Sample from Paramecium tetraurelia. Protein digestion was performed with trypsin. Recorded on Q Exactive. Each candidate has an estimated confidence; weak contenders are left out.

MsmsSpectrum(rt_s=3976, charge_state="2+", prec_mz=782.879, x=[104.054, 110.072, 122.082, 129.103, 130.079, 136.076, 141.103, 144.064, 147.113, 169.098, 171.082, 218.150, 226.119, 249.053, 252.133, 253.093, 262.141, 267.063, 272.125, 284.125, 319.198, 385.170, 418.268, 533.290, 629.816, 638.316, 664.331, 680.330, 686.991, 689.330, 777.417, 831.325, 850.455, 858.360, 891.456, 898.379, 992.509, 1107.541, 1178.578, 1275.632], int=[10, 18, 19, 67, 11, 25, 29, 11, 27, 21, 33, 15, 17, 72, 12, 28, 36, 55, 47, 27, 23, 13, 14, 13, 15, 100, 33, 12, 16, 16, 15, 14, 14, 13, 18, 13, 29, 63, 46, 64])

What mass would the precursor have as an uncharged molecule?
1563.743 Da, where the mass equals 2 times (m/z − 1.00728).

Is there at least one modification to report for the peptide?
No, nothing to report.

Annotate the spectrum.
147.113 y1 | 218.150 y2 | 319.198 y3 | 418.268 y4 | 533.290 y5 | 664.331 y6 | 777.417 y7 | 891.456 y8 | 992.509 y9 | 1107.541 y10 | 1178.578 y11 | 1275.632 y12 | 638.316 y12^2+ | 129.103 y1-H2O | 680.330 y13-NH3^2+ | 272.125 b3-H2O | 262.141 a3 | 141.103 int PA-CO | 169.098 int PA | 284.125 int PAD | 385.170 int TPAD | 104.054 imm. M

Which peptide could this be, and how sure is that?
STTPADTNLMDVTAK
Posterior probability: 99%

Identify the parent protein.
PtDNAH9b protein (PtDNAH9b, A0A383SAY1), residues 3918 to 3932 (not unique: other genes encoding it, 3).

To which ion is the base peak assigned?
The peak at m/z 638.316 belongs to y12^2+, i.e. the last 12 residues (PADTNLMDVTAK), charge 2+.